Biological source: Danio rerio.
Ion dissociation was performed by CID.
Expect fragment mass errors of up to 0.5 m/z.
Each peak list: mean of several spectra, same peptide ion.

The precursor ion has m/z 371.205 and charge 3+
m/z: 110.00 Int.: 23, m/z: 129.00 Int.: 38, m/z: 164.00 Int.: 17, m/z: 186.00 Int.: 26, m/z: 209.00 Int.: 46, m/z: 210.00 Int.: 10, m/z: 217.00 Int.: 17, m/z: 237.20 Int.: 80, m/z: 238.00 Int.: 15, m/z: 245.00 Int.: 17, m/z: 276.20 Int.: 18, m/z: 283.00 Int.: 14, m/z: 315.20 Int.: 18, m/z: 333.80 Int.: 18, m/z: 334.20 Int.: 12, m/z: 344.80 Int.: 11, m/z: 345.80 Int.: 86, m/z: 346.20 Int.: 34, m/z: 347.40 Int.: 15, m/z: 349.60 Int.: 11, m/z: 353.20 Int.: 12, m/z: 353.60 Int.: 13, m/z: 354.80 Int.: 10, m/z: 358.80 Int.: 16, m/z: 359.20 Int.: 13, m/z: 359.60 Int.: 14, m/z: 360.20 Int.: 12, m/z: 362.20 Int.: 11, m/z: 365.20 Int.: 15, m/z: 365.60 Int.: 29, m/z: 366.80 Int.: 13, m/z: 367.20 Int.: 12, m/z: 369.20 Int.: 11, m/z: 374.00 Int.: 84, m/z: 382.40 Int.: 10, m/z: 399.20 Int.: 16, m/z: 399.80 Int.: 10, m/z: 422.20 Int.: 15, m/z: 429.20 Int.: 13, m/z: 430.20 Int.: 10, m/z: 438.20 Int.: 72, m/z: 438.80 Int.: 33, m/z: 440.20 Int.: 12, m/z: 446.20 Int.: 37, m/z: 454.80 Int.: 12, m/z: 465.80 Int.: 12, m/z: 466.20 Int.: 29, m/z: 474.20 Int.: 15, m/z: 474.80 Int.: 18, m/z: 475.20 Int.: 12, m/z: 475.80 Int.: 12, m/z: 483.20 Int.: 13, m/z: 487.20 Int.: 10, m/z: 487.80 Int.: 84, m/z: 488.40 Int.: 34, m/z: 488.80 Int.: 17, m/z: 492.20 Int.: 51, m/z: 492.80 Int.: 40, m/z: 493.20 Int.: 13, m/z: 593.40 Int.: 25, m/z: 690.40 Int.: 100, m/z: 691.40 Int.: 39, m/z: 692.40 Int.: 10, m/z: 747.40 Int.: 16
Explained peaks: 446.20 y4 | 593.40 y5 +F | 690.40 y6 +P | 345.80 y6^2 | 438.20 y8^2 +GK | 487.80 y9^2 +V | 237.20 b2 +HV | 422.20 b4 +GK | 333.80 b6^2 +PF | 454.80 b8^2 +NQ | 483.20 b9^2 +G | 276.20 b3-18 | 209.00 a2 | 691.40 y6 iso1
Proposed sequence: HVGKPFNQGK (0.99)
Modifications: none
Theoretical neutral mass: 1110.5934 Da
Protein match: Elongation factor 1-gamma (eef1g, Q6PE25)
Stretches of unproven order: G3-K4, N7-Q8